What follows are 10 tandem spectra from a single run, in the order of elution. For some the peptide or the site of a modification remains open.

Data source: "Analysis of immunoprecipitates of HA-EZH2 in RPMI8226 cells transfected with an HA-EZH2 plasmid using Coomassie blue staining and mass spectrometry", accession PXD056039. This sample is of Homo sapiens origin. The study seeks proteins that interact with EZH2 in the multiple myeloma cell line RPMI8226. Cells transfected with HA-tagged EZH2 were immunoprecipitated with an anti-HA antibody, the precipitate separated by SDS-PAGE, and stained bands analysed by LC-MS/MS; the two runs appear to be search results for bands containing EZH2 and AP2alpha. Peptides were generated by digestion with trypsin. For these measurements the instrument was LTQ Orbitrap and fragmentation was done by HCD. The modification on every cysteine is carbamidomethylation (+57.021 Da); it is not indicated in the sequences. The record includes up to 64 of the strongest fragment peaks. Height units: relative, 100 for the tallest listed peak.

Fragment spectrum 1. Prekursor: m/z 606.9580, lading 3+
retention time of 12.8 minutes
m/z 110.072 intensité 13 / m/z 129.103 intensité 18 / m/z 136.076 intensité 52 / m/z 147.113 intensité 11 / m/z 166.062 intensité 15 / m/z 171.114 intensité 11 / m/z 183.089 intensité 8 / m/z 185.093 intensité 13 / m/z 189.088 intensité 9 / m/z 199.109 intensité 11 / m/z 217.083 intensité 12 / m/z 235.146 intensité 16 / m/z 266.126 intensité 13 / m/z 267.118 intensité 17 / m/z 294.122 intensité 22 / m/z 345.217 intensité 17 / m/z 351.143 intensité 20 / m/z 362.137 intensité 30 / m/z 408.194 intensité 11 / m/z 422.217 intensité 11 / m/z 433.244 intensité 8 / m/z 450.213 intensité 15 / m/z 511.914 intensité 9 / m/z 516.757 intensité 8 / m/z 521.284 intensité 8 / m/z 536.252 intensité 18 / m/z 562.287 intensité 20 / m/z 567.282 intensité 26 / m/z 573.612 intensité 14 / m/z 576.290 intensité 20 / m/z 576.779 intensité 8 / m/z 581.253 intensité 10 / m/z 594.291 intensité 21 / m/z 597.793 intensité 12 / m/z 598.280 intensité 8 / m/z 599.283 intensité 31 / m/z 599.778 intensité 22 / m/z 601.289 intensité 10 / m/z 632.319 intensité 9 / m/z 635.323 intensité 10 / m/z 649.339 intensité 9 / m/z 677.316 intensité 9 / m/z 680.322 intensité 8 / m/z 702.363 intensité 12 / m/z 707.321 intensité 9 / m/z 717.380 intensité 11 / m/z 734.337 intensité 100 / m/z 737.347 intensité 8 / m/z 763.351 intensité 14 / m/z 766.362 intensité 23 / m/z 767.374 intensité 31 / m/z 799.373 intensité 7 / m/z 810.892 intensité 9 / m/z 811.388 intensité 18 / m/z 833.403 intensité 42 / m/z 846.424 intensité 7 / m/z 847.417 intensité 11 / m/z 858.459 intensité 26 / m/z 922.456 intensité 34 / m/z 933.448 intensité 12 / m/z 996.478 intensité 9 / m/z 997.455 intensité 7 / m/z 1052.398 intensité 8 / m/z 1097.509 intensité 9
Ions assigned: y1 at 147.113 | y3 at 345.217 | y6 at 717.380 | y7 at 846.424 | y8 at 933.448 | y14++ at 767.374 | y14+++ at 511.914 | y15++ at 810.892 | b2 at 199.109 | b8 at 799.373 | y1-H2O at 129.103 | a2 at 171.114 | parent-NH3+++ at 601.289
Putative peptide: TPSPSLSESSEDEKPTK [90%]
Chemical formula: C75H123N19O33
Monoisotopic mass: 1817.8531 Da
Precursor mass error: -0.5 ppm
Explained intensity: 16%

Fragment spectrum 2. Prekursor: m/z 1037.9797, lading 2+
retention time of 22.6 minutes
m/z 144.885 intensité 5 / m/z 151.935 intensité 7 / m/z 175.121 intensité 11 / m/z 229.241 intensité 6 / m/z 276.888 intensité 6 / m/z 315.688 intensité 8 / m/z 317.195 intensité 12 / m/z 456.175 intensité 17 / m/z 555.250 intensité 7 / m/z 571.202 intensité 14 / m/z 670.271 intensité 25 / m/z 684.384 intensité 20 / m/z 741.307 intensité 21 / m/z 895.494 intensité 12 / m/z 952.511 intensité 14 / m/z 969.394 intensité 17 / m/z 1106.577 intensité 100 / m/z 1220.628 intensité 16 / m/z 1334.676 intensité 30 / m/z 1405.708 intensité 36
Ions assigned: y1 at 175.121 | y3 at 317.195 | y7 at 684.384 | y9 at 895.494 | y10 at 952.511 | y12 at 1106.577 | y13 at 1220.628 | y15 at 1334.676 | y16 at 1405.708 | b4 at 456.175 | b5 at 571.202 | b6 at 670.271 | b7 at 741.307 | b10 at 969.394
Putative peptide: DPQDDVAGGNPGGPNPAAQAAR [90%]
Chemical formula: C84H131N29O33
Monoisotopic mass: 2073.9464 Da
Precursor mass error: -0.8 ppm
Explained intensity: 90%

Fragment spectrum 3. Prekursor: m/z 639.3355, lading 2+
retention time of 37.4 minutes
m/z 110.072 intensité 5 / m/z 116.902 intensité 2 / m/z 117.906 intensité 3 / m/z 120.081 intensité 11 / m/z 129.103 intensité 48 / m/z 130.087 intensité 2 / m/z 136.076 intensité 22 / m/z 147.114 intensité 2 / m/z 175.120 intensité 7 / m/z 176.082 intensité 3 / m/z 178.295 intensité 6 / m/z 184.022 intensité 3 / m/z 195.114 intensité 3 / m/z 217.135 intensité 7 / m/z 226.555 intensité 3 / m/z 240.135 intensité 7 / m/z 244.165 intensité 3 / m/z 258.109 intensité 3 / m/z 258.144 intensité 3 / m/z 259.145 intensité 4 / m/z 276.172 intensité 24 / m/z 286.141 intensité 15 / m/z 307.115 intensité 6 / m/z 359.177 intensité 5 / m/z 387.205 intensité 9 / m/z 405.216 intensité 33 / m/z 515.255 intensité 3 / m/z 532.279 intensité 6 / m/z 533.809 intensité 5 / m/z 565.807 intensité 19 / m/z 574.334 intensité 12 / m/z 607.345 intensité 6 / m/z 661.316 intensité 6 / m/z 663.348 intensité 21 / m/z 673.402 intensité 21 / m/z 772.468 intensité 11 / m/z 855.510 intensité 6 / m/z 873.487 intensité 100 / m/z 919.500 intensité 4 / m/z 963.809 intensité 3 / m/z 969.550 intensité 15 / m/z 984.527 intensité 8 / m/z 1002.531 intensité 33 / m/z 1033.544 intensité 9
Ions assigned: y1 at 175.120 | y2 at 276.172 | y5 at 574.334 | y6 at 673.402 | y7 at 772.468 | y8 at 919.500 | y9 at 1033.544 | y10++ at 565.807 | b3 at 359.177 | y2-NH3 at 259.145 | y8-CH4SO at 855.510 | y9-CH4SO at 969.550 | y10-CH4SO++ at 533.809 | a2 at 217.135 | parent-CH4SO++ at 607.345 | immonium F at 120.081
Putative peptide: FPNM(+15.99)VVAQVTR [99%]
Chemical formula: C56H92N16O16S
Monoisotopic mass: 1276.6598 Da
Precursor mass error: -2.6 ppm
Explained intensity: 32%

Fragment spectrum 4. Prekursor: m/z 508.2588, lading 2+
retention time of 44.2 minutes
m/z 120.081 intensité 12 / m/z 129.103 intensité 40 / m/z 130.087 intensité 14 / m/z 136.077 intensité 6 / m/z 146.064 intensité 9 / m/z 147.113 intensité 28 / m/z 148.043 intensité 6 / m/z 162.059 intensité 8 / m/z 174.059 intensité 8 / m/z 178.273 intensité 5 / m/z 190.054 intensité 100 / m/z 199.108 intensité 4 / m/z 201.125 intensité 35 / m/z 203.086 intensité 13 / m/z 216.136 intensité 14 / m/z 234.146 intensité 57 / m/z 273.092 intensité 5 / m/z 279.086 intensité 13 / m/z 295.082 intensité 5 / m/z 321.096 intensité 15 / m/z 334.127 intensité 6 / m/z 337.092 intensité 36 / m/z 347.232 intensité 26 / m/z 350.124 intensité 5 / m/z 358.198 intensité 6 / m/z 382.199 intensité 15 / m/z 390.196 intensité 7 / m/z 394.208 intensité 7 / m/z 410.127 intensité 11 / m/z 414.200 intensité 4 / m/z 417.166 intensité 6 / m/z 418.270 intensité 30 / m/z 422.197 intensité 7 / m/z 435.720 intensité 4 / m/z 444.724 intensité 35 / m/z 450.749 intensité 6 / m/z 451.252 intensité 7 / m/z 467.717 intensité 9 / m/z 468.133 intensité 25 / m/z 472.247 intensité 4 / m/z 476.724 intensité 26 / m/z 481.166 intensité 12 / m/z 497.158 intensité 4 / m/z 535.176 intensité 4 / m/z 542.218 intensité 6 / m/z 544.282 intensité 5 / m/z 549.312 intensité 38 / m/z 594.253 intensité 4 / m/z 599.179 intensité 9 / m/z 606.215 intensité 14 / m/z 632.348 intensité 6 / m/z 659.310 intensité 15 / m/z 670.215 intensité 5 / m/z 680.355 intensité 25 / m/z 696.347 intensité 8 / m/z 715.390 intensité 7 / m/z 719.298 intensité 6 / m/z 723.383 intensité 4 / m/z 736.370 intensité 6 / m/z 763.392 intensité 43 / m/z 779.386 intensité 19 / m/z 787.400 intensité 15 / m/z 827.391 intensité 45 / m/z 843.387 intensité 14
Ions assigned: y1 at 147.113 | y2 at 234.146 | y4 at 544.282 | y5 at 659.310 | y6 at 787.400 | y6++ at 394.208 | y7++ at 450.749 | b4 at 472.247 | y1-H2O at 129.103 | y1-NH3 at 130.087 | y2-H2O at 216.136 | a2 at 201.125 | immonium F at 120.081 | immonium Y at 136.077 | y7++ iso1 at 451.252
Putative peptide: DLKDYFSK [99%]
Chemical formula: C47H70N10O15
Monoisotopic mass: 1014.5022 Da
Precursor mass error: +0.8 ppm
Explained intensity: 27%

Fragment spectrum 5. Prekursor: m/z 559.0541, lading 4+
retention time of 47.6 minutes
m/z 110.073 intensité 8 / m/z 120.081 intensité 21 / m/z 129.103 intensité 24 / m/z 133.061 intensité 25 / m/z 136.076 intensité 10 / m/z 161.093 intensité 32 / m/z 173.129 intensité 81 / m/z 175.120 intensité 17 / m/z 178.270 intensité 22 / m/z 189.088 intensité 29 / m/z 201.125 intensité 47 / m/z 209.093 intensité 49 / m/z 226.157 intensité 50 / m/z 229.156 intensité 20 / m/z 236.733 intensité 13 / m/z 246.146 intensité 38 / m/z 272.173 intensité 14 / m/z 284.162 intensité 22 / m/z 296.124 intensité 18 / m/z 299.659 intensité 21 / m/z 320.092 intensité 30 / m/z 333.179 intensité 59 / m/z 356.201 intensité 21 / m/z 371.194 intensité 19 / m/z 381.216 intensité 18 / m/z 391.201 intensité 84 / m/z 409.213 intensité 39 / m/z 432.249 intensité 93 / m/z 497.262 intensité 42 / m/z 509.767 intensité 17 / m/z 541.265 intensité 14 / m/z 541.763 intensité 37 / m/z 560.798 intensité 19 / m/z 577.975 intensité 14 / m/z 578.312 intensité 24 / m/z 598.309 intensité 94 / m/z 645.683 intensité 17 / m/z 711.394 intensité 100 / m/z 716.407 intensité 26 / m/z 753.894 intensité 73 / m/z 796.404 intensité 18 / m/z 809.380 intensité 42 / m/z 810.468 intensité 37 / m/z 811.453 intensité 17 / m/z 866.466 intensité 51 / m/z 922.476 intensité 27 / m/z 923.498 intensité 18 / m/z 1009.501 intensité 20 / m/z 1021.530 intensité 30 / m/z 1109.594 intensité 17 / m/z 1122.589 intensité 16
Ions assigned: y1 at 175.120 | y4 at 497.262 | y5 at 598.309 | y5++ at 299.659 | y6 at 711.394 | y6++ at 356.201 | y7 at 810.468 | y14++ at 753.894 | y16++ at 866.466 | y16+++ at 577.975 | b2 at 189.088 | b3-H2O at 284.162 | b4-H2O at 371.194 | b20-NH3++ at 1021.530 | a2 at 161.093 | internal SI-CO at 173.129 | internal SI at 201.125 | internal PK at 226.157 | immonium H at 110.073 | y16+++ iso1 at 578.312
Putative peptide: TSISIPKPGQDGEIVITGQHR [90%]
Chemical formula: C96H161N29O32
Monoisotopic mass: 2232.1862 Da
Precursor mass error: +0.5 ppm
Explained intensity: 48%

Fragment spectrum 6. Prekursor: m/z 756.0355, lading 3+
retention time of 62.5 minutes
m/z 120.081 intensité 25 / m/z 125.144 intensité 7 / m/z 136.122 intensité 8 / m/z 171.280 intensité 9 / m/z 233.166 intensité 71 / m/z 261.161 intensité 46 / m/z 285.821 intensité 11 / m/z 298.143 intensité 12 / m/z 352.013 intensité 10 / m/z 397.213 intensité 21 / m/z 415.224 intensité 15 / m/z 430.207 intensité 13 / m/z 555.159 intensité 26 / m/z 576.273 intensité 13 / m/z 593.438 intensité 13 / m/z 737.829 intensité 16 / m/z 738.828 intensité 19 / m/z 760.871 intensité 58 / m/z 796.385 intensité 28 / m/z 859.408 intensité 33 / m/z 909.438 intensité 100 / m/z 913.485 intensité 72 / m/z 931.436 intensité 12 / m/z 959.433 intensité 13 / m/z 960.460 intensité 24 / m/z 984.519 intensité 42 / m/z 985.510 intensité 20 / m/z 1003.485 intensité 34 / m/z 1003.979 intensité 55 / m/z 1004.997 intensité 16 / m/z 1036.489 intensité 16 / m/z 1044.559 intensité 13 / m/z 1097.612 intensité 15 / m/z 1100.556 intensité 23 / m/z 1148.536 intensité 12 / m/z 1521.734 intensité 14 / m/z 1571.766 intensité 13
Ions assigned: y5 at 576.273 | y7 at 859.408 | y7++ at 430.207 | y10 at 1100.556 | y14++ at 760.871 | y15++ at 796.385 | y17++ at 909.438 | y19++ at 1003.485 | b2 at 261.161 | b11-H2O at 1148.536 | a2 at 233.166 | internal PEA at 298.143 | immonium F at 120.081 | y19++ iso1 at 1003.979
Putative peptide: IFSTPEAPGEHGLAPWEQGSR [90%]
Chemical formula: C101H148N28O32
Monoisotopic mass: 2265.0814 Da
Precursor mass error: +1.4 ppm
Explained intensity: 55%

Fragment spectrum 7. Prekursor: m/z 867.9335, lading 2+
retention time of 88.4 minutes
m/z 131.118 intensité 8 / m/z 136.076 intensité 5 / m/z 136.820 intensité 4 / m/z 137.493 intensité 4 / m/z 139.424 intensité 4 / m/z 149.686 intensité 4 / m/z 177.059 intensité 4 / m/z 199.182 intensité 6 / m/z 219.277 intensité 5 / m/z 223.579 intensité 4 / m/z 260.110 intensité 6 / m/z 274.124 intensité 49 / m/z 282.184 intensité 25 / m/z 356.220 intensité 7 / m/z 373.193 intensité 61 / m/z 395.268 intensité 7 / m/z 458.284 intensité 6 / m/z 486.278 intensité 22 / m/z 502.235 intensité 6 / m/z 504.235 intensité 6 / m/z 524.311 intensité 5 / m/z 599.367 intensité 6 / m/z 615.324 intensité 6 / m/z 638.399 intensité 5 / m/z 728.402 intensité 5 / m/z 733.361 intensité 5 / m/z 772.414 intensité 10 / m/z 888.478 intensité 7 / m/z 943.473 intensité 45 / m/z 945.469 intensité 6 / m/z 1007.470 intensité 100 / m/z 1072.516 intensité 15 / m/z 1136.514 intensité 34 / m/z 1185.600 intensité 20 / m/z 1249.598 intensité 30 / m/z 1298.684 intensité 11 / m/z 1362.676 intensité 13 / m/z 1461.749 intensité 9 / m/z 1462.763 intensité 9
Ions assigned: y8 at 1007.470 | y8++ at 504.235 | y9 at 1136.514 | y10 at 1249.598 | y11 at 1362.676 | y12 at 1461.749 | b2 at 274.124 | b3 at 373.193 | b4 at 486.278 | b5 at 599.367 | b6 at 728.402 | y8-CH4SO at 943.473 | y9-CH4SO at 1072.516 | y10-CH4SO at 1185.600 | y11-CH4SO at 1298.684 | a4 at 458.284 | internal CV at 260.110 | internal ILE at 356.220 | internal QELM at 502.235 | y12 iso1 at 1462.763
Putative peptide: LCVILEPM(+15.99)QELMSR [45%] / LCVILEPMQELM(+15.99)SR [40%]
The doubt is over which residue is modified.

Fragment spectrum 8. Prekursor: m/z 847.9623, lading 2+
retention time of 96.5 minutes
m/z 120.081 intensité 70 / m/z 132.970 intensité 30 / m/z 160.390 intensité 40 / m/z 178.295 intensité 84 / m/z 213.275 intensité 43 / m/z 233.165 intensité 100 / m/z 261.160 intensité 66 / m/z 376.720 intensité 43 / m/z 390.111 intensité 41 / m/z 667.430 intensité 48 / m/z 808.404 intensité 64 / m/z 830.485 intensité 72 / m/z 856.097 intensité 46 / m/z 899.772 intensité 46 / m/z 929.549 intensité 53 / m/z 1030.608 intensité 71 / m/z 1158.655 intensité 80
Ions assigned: y7 at 830.485 | y8 at 929.549 | y9 at 1030.608 | y11 at 1158.655 | b2 at 261.160 | a2 at 233.165 | immonium F at 120.081
Putative peptide: LFFEGATVVILNM(+15.99)PK [90%]
Chemical formula: C80H127N17O21S
Monoisotopic mass: 1693.9113 Da
Precursor mass error: -0.7 ppm
Explained intensity: 51%

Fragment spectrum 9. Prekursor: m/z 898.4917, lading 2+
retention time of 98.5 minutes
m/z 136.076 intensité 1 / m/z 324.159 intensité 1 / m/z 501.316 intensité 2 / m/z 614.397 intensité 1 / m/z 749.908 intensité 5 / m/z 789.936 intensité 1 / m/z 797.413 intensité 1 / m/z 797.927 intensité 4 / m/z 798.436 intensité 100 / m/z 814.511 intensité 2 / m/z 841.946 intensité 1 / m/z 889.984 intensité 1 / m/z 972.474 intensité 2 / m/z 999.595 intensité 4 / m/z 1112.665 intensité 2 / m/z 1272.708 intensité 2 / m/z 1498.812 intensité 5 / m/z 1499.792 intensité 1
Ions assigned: y5 at 501.316 | y6 at 614.397 | y8 at 814.511 | y10 at 999.595 | y11 at 1112.665 | y12 at 1272.708 | y14 at 1498.812 | y14++ at 749.908 | y15++ at 798.436 | y16++ at 841.946 | parent-NH3++ at 889.984
Putative peptide: LSPPECLNASLLGGVLR [99%]
Chemical formula: C78H134N22O24S
Monoisotopic mass: 1794.9662 Da
Precursor mass error: +1.5 ppm
Explained intensity: 91%

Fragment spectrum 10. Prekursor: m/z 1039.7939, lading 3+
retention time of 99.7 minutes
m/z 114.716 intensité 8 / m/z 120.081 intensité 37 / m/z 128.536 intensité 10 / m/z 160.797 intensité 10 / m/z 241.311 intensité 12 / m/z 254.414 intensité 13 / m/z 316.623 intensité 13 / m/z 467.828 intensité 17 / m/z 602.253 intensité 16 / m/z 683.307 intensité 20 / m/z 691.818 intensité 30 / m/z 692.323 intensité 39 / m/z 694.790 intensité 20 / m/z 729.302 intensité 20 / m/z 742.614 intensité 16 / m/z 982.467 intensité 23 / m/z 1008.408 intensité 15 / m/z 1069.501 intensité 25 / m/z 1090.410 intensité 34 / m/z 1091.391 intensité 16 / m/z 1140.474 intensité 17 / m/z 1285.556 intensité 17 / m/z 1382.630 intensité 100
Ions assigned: y9 at 982.467 | y10 at 1069.501 | y13 at 1382.630 | y13++ at 691.818 | b9 at 1090.410 | y13-NH3++ at 683.307 | immonium F at 120.081 | y13++ iso1 at 692.323
Putative peptide: M(+15.99)ETTFYDDALNASFLPSESGPYGYSNPK [60%]